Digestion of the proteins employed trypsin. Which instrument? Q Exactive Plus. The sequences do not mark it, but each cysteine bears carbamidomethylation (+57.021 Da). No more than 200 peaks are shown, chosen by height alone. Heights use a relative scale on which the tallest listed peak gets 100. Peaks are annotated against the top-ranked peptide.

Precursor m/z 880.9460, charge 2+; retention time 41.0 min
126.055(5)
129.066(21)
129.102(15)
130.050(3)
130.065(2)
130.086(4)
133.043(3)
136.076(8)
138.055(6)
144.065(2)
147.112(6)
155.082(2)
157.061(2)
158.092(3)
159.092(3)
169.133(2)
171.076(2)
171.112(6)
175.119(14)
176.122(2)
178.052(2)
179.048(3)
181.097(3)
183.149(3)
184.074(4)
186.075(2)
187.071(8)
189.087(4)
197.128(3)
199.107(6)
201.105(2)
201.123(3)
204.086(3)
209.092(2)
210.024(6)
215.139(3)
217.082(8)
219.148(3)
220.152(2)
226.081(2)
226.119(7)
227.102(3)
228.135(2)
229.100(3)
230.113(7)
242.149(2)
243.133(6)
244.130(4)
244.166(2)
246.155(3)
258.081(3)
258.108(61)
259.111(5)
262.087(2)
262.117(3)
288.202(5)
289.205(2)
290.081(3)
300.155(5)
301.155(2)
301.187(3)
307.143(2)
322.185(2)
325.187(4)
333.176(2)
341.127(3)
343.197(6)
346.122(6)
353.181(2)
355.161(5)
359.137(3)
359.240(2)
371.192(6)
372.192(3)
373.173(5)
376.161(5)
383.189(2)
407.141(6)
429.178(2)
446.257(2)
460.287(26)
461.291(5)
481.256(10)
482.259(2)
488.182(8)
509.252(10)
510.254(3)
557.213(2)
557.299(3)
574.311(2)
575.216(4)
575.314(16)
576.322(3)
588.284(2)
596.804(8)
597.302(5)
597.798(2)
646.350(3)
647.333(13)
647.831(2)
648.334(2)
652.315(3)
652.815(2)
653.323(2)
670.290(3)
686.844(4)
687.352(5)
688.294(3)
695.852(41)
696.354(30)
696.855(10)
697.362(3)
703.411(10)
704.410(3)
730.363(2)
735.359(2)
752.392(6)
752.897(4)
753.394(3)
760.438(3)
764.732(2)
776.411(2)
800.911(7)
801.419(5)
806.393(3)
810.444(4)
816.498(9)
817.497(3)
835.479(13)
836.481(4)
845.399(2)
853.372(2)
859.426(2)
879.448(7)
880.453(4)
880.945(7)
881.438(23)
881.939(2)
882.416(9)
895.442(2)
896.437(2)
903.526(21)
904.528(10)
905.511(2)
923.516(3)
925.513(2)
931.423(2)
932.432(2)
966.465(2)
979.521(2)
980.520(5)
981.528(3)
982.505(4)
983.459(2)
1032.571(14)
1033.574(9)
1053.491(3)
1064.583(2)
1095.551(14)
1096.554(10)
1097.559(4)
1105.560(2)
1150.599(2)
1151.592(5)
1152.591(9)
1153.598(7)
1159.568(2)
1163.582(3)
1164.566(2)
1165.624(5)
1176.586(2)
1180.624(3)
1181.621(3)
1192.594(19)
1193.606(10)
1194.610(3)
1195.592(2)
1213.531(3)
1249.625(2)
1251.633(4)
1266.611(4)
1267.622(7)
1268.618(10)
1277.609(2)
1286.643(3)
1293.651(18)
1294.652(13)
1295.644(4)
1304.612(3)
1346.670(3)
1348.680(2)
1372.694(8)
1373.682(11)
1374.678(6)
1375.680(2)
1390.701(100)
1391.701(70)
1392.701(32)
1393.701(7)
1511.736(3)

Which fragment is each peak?
175.119 [y1], 246.155 [y2], 359.240 [y3], 460.287 [y4], 575.314 [y5], 703.411 [y6], 816.498 [y7], 903.526 [y8], 1032.571 [y9], 1192.594 [y10], 596.804 [y10++], 1293.651 [y11], 647.333 [y11++], 1390.701 [y12], 695.852 [y12++], 752.392 [y13++], 129.066 [b2], 258.108 [b3], 371.192 [b4], 158.092 [y1-NH3], 557.299 [y5-H2O], 588.284 [y10-NH3++], 1372.694 [y12-H2O], 1373.682 [y12-NH3], 686.844 [y12-H2O++], 353.181 [b4-H2O], 230.113 [a3], 343.197 [a4], 880.945 [p++], 171.112 [int(PT-CO)], 181.097 [int(PT-H2O)], 187.071 [int(GE)], 189.087 [int(ES-CO)], 197.128 [int(TI-H2O)], 199.107 [int(PT)], 201.123 [int(SL)], 215.139 [int(TI)], 217.082 [int(ES)], 243.133 [int(EL)], 244.130 [int(KD)], 262.087 [int(TC)], 290.081 [int(CE)], 300.155 [int(GEL)], 341.127 [int(PTC-H2O)], 359.137 [int(PTC)], 488.182 [int(PTCE)], 575.216 [int(PTCES)], 688.294 [int(PTCESL)], 133.043 [immonium C(cam)], 176.122 [y1 13C], 259.111 [b3 13C], 301.155 [int(GEL) 13C], 372.192 [b4 13C], 461.291 [y4 13C], 576.322 [y5 13C], 597.302 [y10++ 13C], 647.831 [y11++ 13C], 648.334 [y11++ 13C2], 687.352 [y12-H2O++ 13C], 696.354 [y12++ 13C], 696.855 [y12++ 13C2], 697.362 [y12++ 13C3], 704.410 [y6 13C], 752.897 [y13++ 13C], 753.394 [y13++ 13C2], 817.497 [y7 13C], 904.528 [y8 13C], 1033.574 [y9 13C], 1193.606 [y10 13C], 1194.610 [y10 13C2], 1294.652 [y11 13C], 1374.678 [y12-NH3 13C], 1375.680 [y12-NH3 13C2], 1391.701 [y12 13C], 1392.701 [y12 13C2], 1393.701 [y12 13C3]

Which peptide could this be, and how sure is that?
AGELPTCESLKDTIAR
Confidence in the match: 99%

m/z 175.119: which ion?
m/z 175.119 is y1: the last residue (R), charge 1+.